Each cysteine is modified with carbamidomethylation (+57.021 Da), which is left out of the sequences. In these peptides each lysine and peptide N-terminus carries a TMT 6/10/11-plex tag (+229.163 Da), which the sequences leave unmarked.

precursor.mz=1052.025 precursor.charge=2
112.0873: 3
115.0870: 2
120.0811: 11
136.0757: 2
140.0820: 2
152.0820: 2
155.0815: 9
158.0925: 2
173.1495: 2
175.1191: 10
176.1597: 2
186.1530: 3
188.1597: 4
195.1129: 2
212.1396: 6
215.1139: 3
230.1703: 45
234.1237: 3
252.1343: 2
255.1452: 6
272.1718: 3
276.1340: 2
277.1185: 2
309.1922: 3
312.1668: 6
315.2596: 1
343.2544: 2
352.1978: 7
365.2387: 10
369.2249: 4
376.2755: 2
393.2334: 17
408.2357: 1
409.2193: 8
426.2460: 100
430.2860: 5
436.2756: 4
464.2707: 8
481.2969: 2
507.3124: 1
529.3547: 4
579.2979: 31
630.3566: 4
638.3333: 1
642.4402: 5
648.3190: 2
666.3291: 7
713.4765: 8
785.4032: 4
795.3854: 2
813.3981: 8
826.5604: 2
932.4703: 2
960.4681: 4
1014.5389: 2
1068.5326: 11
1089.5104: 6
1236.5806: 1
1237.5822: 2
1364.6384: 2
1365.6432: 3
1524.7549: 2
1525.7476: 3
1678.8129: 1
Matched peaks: y1 175.1191, y2 272.1718, y3 369.2249, y4 426.2460, y9 1014.5389, y13 1524.7549, b1 393.2334, b2 464.2707, b3 579.2979, b4 666.3291, b5 813.3981, b6 960.4681, b7 1089.5104, b8 1236.5806, b9 1364.6384, y1-NH3 158.0925, y2-NH3 255.1452, y3-NH3 352.1978, y4-H2O 408.2357, y4-NH3 409.2193, b4-H2O 648.3190, b5-H2O 795.3854, a1 365.2387, a2 436.2756, a4 638.3333, a5 785.4032, a6 932.4703, int. GP 155.0815, int. PP 195.1129, int. GPP 252.1343, int. FQ 276.1340, int. FE 277.1185, immonium R-NH3 112.0873, immonium F 120.0811, immonium Y 136.0757, tag ion 230.1703, b8 iso1 1237.5822, b9 iso1 1365.6432, y13 iso1 1525.7476
Likeliest peptide: YADSFFEFQVVDGPPR (prob. 99%)
Intensity explained: 80%; Bond coverage: 13 of 15; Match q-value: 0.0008; Observed mass: 2102.035 Da; Order not shown by the fragments: V10-D12

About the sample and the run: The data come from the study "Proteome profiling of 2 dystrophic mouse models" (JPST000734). The sample analysed here came from Mus musculus. Enzyme: trypsin. Setup: Q Exactive, HCD.